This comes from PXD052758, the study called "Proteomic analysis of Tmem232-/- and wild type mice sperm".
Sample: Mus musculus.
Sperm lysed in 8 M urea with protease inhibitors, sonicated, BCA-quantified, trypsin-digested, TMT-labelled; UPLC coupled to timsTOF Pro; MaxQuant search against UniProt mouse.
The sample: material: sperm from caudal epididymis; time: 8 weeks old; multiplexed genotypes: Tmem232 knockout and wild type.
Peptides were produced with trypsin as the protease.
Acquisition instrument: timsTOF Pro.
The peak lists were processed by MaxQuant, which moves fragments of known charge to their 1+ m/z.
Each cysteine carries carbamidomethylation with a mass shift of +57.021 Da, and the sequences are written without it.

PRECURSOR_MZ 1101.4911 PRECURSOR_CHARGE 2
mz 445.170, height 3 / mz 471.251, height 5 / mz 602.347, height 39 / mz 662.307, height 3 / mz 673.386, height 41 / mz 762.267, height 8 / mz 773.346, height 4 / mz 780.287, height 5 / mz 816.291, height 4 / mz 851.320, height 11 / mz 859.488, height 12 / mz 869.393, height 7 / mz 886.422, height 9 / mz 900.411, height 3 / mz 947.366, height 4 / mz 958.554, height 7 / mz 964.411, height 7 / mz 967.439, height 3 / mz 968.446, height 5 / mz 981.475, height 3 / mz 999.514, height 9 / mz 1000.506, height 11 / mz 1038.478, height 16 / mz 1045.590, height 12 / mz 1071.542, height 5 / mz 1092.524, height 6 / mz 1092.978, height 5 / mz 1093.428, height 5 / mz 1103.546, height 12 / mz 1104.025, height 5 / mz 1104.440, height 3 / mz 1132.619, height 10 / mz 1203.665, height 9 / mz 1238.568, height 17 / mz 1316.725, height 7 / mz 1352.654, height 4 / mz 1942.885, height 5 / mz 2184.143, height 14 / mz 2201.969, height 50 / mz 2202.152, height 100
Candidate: EMEENFALEAANYEDTIGR - 90%
Modified residues: none
Calculated mass: 2200.9583 Da
Intensity explained: 25%
Bond coverage: 5 of 18
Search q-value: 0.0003
Protein match: Vimentin (Vim, Q3TFD9)
Residues: 346-364
Measured neutral mass: 2200.968 Da
Order not fixed by the main ion series: E1-F6, E9-A10, N12-R19
Identified fragments:
967.439 → y8
1038.478 → y9
1238.568 → y11
780.287 → b6
851.320 → b7
964.411 → b8
762.267 → b6-H2O
947.366 → b8-NH3
1092.978 → parent-NH3^2
2201.969 → parent